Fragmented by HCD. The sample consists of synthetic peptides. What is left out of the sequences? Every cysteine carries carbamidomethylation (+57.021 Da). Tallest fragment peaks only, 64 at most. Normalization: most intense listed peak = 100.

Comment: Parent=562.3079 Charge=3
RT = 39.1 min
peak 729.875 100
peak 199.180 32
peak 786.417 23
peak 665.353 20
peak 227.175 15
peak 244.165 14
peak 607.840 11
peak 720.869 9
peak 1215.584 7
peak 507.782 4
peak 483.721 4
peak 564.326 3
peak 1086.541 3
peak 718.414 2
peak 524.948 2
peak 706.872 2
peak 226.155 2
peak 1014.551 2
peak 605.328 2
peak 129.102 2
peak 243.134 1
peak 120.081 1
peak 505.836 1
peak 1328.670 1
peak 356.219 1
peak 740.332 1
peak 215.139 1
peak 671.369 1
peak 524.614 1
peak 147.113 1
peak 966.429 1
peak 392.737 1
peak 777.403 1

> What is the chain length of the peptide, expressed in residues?
Length: 15 residues.

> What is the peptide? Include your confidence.
  LLEDSLTELRAAEPK [99%]

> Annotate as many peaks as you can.
147.113  y1+
244.165  y2+
392.737  y7++
507.782  y9++
564.326  y10++
607.840  y11++
665.353  y12++
729.875  y13++
786.417  y14++
524.614  y14+++
227.175  b2+
356.219  b3+
129.102  y1-H2O+
226.155  y2-H2O+
720.869  y13-H2O++
199.180  a2+
215.139  internal LT
243.134  internal LE
524.948  y14+++ 13C